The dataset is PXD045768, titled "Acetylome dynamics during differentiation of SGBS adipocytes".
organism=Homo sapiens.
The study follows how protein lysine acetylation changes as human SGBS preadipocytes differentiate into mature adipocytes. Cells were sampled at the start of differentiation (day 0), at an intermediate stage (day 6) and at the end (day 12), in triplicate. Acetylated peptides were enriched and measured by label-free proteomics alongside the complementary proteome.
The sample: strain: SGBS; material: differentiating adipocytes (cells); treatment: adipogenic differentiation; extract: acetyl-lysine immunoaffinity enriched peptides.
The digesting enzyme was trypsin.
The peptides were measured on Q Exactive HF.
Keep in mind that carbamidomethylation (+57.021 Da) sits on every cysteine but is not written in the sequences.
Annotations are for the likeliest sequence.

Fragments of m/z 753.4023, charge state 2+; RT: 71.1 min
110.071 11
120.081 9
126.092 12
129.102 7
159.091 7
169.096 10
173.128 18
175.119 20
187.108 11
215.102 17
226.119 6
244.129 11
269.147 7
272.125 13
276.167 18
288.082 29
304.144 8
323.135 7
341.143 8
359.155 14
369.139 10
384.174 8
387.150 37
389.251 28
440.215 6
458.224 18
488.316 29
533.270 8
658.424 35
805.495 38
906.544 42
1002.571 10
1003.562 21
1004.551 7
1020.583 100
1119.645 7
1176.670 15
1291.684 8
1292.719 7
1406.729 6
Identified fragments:
- y1, 175.119
- y2, 276.167
- y3, 389.251
- y4, 488.316
- y5, 658.424
- y6, 805.495
- y7, 906.544
- y8, 1020.583
- y9, 1119.645
- y10, 1176.670
- y11, 1291.684
- y12, 1406.729
- b2, 215.102
- b4, 387.150
- y8-H2O, 1002.571
- y8-NH3, 1003.562
- b4-H2O, 369.139
- a2, 187.108
- a4, 359.155
- int. DGV, 272.125
- int. DDG, 288.082
- int. NTFK(+42.01), 533.270
- imm(F), 120.081
- imm(K(ac)-NH3), 126.092
Rank 1: VDDGVNTFK(+42.01)VLTR
Estimated probability: 99%
Bonds covered: 12 of 12
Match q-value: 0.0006
From protein: T-complex protein 1 subunit theta (CCT8, P50990)
Position in protein: 392-404
Species: Homo sapiens
Peptide ends: one end was not made by the enzyme
Residues the ladder does not order: none